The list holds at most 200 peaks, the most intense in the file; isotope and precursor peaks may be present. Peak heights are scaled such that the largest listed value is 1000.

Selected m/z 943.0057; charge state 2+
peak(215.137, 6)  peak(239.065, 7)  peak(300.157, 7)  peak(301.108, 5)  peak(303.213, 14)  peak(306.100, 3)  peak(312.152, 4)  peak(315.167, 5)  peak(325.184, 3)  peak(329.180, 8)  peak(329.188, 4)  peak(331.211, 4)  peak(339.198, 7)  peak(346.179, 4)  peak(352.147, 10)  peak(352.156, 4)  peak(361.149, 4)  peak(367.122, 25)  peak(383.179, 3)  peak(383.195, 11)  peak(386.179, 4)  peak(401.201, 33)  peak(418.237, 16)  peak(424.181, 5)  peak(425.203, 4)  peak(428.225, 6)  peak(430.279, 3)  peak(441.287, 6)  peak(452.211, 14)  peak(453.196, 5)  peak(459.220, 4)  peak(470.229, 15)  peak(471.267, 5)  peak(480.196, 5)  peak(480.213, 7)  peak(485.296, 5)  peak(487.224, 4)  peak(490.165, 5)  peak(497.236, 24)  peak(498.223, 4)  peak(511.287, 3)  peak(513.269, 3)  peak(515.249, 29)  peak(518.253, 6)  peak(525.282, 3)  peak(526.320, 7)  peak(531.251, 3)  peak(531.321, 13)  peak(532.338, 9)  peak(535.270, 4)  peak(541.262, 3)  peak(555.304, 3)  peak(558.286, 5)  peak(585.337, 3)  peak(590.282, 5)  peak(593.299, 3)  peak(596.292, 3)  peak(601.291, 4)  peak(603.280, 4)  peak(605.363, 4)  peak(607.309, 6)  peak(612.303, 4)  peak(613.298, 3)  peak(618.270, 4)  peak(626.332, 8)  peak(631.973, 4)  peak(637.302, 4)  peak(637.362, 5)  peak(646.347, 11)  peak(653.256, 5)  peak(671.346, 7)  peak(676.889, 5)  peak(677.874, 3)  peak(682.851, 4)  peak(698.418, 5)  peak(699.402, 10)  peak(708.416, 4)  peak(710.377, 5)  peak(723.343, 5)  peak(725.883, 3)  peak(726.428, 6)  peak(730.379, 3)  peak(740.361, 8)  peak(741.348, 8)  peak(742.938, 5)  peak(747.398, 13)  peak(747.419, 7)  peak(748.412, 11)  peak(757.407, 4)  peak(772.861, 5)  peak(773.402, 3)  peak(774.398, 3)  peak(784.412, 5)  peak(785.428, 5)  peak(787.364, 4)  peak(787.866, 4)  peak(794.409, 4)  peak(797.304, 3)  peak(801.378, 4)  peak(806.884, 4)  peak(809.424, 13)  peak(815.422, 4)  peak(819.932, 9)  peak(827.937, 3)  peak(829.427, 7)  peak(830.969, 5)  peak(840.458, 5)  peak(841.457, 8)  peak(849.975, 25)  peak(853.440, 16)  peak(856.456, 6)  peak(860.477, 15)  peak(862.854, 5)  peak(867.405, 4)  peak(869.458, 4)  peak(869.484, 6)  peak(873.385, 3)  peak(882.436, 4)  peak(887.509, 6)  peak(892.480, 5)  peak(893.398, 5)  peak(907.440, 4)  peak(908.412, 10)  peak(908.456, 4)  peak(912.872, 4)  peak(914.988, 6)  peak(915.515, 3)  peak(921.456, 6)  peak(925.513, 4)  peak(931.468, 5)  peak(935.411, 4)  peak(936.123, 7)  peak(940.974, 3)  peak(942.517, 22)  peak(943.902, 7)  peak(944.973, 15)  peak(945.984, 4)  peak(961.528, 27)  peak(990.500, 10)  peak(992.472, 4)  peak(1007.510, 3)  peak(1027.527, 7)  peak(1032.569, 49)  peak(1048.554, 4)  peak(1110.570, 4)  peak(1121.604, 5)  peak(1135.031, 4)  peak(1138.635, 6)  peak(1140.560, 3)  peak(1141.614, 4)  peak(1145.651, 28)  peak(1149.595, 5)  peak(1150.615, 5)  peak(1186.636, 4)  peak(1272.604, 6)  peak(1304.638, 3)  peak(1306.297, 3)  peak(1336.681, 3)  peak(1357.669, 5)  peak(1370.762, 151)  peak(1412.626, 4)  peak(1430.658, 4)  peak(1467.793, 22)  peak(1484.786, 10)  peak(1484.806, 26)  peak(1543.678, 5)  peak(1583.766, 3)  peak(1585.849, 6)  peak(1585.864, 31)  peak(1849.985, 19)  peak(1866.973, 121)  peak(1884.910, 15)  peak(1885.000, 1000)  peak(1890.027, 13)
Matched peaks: y2 = 303.21; y3 = 418.24; y4 = 531.32; y5 = 646.35; y6 = 747.40; y7 = 860.48; y8 = 961.53; y9 = 1032.57; y10 = 1145.65; y11++ = 637.36; y12 = 1370.76; y13 = 1484.81; y14 = 1585.86; y15++ = 849.98; b3 = 300.16; b4 = 401.20; b5 = 515.25; b6 = 612.30; b7 = 740.36; b8 = 853.44; b14 = 1467.79; y6-NH3 = 730.38; y12-H2O++ = 676.89; y14-H2O++ = 784.41; y15-NH3++ = 841.46; b4-H2O = 383.20; b5-H2O = 497.24; b5-NH3 = 498.22; b7-NH3 = 723.34; b9-NH3 = 907.44; b10-H2O = 1007.51; b11-NH3 = 1121.60; b13-H2O = 1336.68; precursor = 1885.00; internal ITN = 329.18; internal PQLAT = 511.29
Top candidate: GEITNPQLATITDLDKR (confidence 99%)
Modified residues: none
Elemental formula: C80H137N23O29
Calculated mass: 1883.9953 Da
Explained intensity: 65%
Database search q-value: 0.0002
Protein: NADH-quinone oxidoreductase chain M (nuoM, A0A0H3C7Z6)
Protein positions: 441-457
Protein's organism: Caulobacter vibrioides
Neutral mass: 1883.997 Da
Termini: one end was not made by the enzyme

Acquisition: The sample under study is from Caulobacter vibrioides NA1000. The sample: strain: NA1000; material: whole cells. Proteolytic enzyme: trypsin. The measurements were made on timsTOF Pro.